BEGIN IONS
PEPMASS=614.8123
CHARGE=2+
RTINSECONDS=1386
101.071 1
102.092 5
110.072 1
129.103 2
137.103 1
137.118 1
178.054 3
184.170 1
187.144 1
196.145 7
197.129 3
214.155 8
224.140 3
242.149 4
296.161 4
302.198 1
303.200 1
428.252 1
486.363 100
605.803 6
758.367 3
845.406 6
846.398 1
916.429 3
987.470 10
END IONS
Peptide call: QIAASSQDSVGR[Label:13C(6)15N(4)]
Conf.: 0.99
Formula: C42[13C]6H83N13[15N]4O20; Precursor mass error: +1.4 ppm; Explained intensity: 28%; Bond coverage: 6 of 11; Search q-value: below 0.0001; Precursor neutral mass: 1227.610 Da
Matched peaks:
101.071: a(1)
214.155: a(2)
224.140: b(2)-H2O
242.149: b(2)
296.161: b(3)-NH3
428.252: y(4)
605.803: prec-H2O++
758.367: y(7)
845.406: y(8)
916.429: y(9)
987.470: b(10)

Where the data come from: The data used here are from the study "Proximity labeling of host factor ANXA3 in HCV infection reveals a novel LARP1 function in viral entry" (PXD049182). Recorded for this sample: organism: Homo sapiens; hepatitis C virus; strain: Huh7.5; material: cell lysate streptavidin pull-down; extract: biotinylated proteins, streptavidin enrichment, in-gel trypsin digest. The sample was digested using trypsin. Acquisition details: instrument Q Exactive, fragmentation HCD.